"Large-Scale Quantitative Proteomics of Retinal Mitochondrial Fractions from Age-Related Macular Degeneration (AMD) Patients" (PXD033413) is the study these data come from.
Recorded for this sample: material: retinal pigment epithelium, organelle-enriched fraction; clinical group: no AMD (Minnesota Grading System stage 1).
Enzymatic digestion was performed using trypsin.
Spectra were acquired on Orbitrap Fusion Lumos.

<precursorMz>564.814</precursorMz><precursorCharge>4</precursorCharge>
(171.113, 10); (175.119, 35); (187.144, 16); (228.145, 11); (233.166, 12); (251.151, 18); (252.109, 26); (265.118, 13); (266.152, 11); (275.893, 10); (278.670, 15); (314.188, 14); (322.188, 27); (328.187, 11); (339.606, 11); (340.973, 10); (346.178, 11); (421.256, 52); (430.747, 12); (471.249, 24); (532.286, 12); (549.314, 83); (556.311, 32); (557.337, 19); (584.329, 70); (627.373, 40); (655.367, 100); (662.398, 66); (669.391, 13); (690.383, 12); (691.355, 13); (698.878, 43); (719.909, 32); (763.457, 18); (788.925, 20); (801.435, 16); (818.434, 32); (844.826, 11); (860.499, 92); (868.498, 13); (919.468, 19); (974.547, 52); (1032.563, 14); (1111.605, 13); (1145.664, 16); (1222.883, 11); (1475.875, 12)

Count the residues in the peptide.
19 residues.

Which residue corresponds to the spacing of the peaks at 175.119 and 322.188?
The interval measures 147.069 and matches phenylalanine (F), residue mass 147.068.

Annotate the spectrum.
175.119: y1 +R | 322.188: y2 +F | 421.256: y3 +V | 549.314: y4 +Q | 662.398: y5 +L | 763.457: y6 +T | 860.499: y7 +P | 430.747: y7 2+ | 974.547: y8 +N | 1111.605: y9 +H | 556.311: y9 2+ | 669.391: y11 2+ +LL | 719.909: y12 2+ +T | 801.435: y13 2+ +Y | 228.145: b2 +AR | 471.249: b4 +WG | 584.329: b5 +L | 655.367: b6 +A | 328.187: b6 2+ | 818.434: b7 +Y | 919.468: b8 +T | 1032.563: b9 +L | 1145.664: b10 +L | 698.878: b12 2+ +HN | 532.286: b14 3+ +PT | 788.925: b14-H2O 2+ | 627.373: a6 | 171.113: GL internal | 251.151: LH internal | 252.109: HN internal | 265.118: YT internal

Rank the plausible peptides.
ARWGLAYTLLHNPTLQVFR 99%

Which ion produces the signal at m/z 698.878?
m/z 698.878 is b12 2+: the first 12 residues (ARWGLAYTLLHN), charge 2+.

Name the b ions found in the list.
b2, b4, b5, b6, b7, b8, b9, b10, b12 and b14.